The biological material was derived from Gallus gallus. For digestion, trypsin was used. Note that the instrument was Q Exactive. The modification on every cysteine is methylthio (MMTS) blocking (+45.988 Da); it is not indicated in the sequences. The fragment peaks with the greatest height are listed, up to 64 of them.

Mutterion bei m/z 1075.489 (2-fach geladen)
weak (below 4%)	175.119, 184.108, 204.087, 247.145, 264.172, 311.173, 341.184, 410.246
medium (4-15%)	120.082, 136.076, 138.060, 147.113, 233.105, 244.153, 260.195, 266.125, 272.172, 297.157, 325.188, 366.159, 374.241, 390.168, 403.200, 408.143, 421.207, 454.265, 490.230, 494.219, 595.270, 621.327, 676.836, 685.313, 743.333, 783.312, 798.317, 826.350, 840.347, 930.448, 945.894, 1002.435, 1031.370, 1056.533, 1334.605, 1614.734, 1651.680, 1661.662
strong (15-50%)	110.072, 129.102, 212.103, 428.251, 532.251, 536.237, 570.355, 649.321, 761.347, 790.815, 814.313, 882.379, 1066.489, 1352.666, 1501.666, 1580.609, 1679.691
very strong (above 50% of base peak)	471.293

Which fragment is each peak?
147.113 is y1 +K, 260.195 is y2 +I, 374.241 is y3 +N, 471.293 is y4 +P, 570.355 is y5 +V, 1352.666 is y12, 676.836 is y12^2, 1501.666 is y13 +C, 1614.734 is y14 +I, 421.207 is b3 +KYE, 536.237 is b4 +D, 649.321 is b5 +I, 798.317 is b6 +C, 1580.609 is b13, 790.815 is b13^2, 1679.691 is b14 +V, 840.347 is b14^2, 945.894 is b16^2 +PN, 1002.435 is b17^2 +I, 129.102 is y1-H2O, 454.265 is y4-NH3, 403.200 is b3-H2O, 1661.662 is b14-H2O, 264.172 is a2, 621.327 is a5, 1066.489 is p-H2O^2, 184.108 is PN-CO internal, 212.103 is PN internal, 311.173 is VPN internal, 325.188 is PNI internal, 408.143 is YED internal, 110.072 is H immonium, 136.076 is Y immonium

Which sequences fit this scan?
1. KYEDICPSTHNMDVPNIK: confident, 99%

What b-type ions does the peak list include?
b3, b4, b5, b6, b13, b14, b16 and b17.

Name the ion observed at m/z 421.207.
That peak, m/z 421.207, is b3: the first 3 residues (KYE), charge 1+.

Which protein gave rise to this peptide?
Eukaryotic translation initiation factor 5A-1 (EIF5A1, Q09121), residues 68 to 85; number of other genes with the same peptide: 1.

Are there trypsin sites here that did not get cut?
Missed sites: 1, after K1.